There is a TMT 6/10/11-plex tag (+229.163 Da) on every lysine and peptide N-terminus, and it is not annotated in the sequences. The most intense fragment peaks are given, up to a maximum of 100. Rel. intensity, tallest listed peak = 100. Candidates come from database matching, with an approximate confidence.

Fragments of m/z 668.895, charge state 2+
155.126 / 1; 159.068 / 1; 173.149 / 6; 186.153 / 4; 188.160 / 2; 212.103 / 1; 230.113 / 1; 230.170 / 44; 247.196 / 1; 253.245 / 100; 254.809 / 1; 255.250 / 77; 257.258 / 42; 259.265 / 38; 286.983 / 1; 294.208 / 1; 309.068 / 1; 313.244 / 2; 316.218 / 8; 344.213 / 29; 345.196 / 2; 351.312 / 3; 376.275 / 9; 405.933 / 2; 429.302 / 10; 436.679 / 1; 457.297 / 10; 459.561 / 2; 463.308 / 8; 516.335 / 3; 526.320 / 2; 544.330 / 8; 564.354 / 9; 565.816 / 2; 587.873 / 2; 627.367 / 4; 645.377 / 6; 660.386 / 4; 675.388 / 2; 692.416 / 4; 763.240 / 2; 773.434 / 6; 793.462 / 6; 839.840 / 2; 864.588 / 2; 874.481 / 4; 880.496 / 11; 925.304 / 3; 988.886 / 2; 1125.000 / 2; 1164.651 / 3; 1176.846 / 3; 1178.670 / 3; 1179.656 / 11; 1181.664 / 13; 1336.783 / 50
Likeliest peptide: NLSTQTSK (confidence 0.99)
PTMs: only the fixed ones
Molecular formula: C51[13C]8H103N13[15N]2O19
Calculated mass: 1335.7764 Da
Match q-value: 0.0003
From protein: Polyadenylate-binding protein rbp45 (KIW84_040192, A0A9D4X9B6)
Location: 248-255
Precursor neutral mass: 1335.775 Da
Marked peaks: 230.170 whole tag; 316.218 a1; 344.213 b1; 376.275 y1; 429.302 a2; 457.297 b2; 463.308 y2; 516.335 a3; 526.320 b3-H2O; 544.330 b3; 564.354 y3; 627.367 b4-H2O; 645.377 b4; 660.386 parent-NH3++; 675.388 y4-NH3; 692.416 y4; 773.434 b5; 793.462 y5; 874.481 b6; 880.496 y6; 1336.783 parent

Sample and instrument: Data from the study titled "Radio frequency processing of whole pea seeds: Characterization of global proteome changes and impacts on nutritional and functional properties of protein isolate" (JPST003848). The material is from Lathyrus oleraceus subsp. oleraceus. Sample details: material: seed protein isolate. The protease here was trypsin. The experiment used Q Exactive as its mass spectrometer.